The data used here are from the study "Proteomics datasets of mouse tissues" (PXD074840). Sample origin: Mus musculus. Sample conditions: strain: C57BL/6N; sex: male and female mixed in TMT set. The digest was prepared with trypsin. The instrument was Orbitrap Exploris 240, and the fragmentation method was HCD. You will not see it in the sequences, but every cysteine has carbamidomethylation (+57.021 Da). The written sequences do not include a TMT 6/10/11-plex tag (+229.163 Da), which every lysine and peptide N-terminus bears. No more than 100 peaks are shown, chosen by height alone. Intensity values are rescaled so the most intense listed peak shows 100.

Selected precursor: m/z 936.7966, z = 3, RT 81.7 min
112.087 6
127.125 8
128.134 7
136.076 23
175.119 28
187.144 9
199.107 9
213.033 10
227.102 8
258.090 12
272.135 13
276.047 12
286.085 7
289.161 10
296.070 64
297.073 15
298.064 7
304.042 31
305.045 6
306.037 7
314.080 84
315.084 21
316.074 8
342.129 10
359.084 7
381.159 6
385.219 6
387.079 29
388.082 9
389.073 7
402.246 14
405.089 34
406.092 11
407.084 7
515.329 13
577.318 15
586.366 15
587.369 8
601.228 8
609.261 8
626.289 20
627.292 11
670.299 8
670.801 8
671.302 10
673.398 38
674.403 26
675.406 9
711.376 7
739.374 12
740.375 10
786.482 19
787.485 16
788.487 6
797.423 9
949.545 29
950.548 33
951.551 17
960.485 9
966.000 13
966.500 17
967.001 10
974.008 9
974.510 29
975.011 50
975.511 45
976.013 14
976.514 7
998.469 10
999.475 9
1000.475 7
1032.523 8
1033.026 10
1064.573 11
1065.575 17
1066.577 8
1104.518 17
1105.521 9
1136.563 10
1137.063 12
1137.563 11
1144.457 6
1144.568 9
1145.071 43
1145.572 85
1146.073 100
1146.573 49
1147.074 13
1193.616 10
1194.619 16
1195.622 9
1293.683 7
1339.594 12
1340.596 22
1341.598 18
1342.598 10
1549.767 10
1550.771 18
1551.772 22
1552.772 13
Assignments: 797.42 = y4+; 960.49 = y5+ +Y; 577.32 = b3+ +AFE; 1104.52 = b7+; 136.08 = imm. Y; 127.13 = reporter; 128.13 = reporter; 1105.52 = b7+ isotope
Ranked matches:
#1 AFEPWEDIQENFLYYEEK, probability 0.90
Mods: only the fixed ones; Chemical formula: C127[13C]8H188N24[15N]2O39; Calculated mass: 2807.3736 Da; Cleavages seen: 4 of 17; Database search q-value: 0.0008; Organism: Mus musculus; Precursor neutral mass: 2807.368 Da; Stretches of unproven order: A1-E3, P4-D7, I8-L13, Y15-K18